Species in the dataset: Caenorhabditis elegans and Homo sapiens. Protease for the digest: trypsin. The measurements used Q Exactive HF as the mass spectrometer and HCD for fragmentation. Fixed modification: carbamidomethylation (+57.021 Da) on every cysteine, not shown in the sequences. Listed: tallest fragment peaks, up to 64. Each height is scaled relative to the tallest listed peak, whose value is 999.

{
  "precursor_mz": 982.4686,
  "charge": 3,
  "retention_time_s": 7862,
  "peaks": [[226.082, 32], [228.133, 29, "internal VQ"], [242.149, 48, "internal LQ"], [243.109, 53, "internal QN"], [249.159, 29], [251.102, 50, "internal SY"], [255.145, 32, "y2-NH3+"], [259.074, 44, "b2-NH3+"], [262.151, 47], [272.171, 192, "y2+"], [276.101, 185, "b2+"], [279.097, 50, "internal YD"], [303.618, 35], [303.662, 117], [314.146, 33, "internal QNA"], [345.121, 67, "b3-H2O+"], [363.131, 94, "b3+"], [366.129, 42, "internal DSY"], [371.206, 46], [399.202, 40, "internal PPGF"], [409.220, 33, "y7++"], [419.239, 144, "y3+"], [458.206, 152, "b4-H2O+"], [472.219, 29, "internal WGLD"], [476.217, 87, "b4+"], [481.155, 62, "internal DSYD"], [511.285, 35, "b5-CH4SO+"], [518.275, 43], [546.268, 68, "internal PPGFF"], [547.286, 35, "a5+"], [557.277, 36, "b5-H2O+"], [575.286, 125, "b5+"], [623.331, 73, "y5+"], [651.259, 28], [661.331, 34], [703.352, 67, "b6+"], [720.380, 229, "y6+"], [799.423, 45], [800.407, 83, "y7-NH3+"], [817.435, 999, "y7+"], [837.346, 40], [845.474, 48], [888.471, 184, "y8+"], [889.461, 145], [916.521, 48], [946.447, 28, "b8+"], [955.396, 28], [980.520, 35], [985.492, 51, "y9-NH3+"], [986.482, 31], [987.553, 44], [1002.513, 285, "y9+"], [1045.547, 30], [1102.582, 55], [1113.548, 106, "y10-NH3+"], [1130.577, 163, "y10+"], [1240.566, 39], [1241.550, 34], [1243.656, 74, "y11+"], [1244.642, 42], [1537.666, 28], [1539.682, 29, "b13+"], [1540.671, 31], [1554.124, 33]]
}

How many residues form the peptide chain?
25 residues long.

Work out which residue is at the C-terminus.
Residue: arginine (R).

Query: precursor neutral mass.
By the relation M = (m/z − 1.00728) × 3, M is 2944.384 Da.

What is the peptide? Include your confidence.
  M[+15.9949]QSLVQWGLDSYDYLQNAPPGFFPR	confident

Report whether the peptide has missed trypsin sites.
Zero missed sites.

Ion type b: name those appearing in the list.
b2, b3, b4, b5, b6, b8 and b13.

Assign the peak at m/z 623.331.
The ion y5+ accounts for m/z 623.331: the last 5 residues (GFFPR), charge 1+.

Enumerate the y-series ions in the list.
y2, y3, y5, y6, y7, y8, y9, y10 and y11.